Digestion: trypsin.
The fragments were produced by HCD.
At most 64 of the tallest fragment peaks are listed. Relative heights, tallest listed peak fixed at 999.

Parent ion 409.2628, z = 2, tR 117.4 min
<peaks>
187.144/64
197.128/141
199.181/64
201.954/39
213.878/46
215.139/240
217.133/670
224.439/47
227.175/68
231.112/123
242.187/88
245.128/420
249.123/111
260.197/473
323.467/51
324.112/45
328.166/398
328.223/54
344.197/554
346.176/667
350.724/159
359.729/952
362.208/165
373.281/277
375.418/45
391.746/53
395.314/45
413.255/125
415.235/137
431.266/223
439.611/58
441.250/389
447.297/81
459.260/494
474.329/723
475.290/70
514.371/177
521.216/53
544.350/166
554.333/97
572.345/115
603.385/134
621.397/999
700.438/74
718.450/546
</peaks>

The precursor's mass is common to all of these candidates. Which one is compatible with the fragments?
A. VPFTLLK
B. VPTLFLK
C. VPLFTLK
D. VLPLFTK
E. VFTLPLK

It's A: VPFTLLK. The matched b and y ions number 8 for A, 5 for B, 5 for C, 2 for D and 3 for E.

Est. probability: 99%
Peak labels: internal TL-CO (187.144) | b2 (197.128) | internal LL-CO (199.181) | internal TL (215.139) | internal PF-CO (217.133) | internal LL (227.175) | internal FT-H2O (231.112) | y2-H2O (242.187) | internal PF (245.128) | internal FT (249.123) | y2 (260.197) | internal PFT-H2O (328.166) | internal TLL (328.223) | b3 (344.197) | internal PFT (346.176) | y6-H2O^2 (350.724) | y6^2 (359.729) | internal FTL (362.208) | y3 (373.281) | internal PFTL (459.260) | y4 (474.329) | internal FTLL (475.290) | internal PFTLL (572.345) | y5-H2O (603.385) | y5 (621.397) | y6-H2O (700.438) | y6 (718.450)